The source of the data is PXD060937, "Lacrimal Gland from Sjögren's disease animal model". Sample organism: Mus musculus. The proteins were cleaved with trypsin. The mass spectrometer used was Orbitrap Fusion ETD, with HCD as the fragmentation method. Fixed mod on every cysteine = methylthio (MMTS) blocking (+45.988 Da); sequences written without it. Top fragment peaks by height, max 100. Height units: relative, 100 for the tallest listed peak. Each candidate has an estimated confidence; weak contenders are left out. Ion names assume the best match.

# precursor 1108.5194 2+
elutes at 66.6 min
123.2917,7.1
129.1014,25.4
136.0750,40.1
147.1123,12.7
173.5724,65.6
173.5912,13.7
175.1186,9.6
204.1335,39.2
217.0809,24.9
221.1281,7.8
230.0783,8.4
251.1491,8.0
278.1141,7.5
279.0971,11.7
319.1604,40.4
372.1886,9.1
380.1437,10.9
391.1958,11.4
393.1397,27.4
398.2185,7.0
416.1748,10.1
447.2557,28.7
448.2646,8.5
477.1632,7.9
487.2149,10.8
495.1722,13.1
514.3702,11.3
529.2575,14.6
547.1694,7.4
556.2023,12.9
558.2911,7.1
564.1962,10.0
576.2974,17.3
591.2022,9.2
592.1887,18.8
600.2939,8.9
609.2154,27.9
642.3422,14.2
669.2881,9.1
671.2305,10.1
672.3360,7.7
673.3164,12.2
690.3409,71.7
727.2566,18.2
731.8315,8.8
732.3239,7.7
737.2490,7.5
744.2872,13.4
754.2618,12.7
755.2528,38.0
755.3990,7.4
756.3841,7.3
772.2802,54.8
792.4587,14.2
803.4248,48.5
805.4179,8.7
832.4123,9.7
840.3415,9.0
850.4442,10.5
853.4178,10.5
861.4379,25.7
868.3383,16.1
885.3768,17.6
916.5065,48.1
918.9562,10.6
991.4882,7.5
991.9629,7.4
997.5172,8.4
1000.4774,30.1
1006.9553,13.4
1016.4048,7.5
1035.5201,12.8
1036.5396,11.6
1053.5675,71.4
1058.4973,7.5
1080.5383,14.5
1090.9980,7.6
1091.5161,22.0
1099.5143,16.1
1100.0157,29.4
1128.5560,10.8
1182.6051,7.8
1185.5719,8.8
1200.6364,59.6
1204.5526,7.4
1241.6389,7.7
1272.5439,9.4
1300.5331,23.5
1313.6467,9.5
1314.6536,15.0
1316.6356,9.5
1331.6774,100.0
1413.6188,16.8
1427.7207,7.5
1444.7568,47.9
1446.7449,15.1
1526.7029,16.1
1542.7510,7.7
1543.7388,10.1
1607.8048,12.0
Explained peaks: y1 at 147.11; y2 at 204.13; y3 at 319.16; y4 at 447.26; y5 at 576.30; y6 at 690.34; y7 at 803.42; y8 at 916.51; y9 at 1053.57; y10 at 1200.64; y11 at 1331.68; y12 at 1444.76; y13 at 1607.80; y14^2 at 861.44; y15^2 at 918.96; y16^2 at 1000.48; b2 at 217.08; b3 at 380.14; b4 at 495.17; b5 at 609.22; b6 at 772.28; b8 at 1016.40; b10 at 1300.53; b11 at 1413.62; b12 at 1526.70; b16^2 at 1006.96; y1-H2O at 129.10; y5-H2O at 558.29; y6-H2O at 672.34; y6-NH3 at 673.32; y9-NH3 at 1036.54; y11-H2O at 1313.65; y11-NH3 at 1314.65; y12-NH3 at 1427.72; y16-H2O^2 at 991.49; y16-NH3^2 at 991.96; b4-H2O at 477.16; b5-H2O at 591.20; b5-NH3 at 592.19; b6-H2O at 754.26; b6-NH3 at 755.25; b7-NH3 at 868.34; a6 at 744.29; p-H2O^2 at 1099.51; p-NH3^2 at 1100.02; internal-DN at 230.08; internal-HL at 251.15; internal-NY at 278.11; internal-DY at 279.10; internal-NEK at 372.19; internal-NYI at 391.20; internal-YDN at 393.14; internal-FHL at 398.22; internal-MFH at 416.17; internal-NEKD at 487.21; internal-IMFH at 529.26; internal-YDNY at 556.20; Y immonium at 136.08
Best match: TDYDNYIMFHLINEKDGK - confident
Mods: none | Monoisotopic mass: 2215.0256 Da | Error: -0.6 ppm | Intensity explained: 73% | Residues the ladder does not order: T1-D2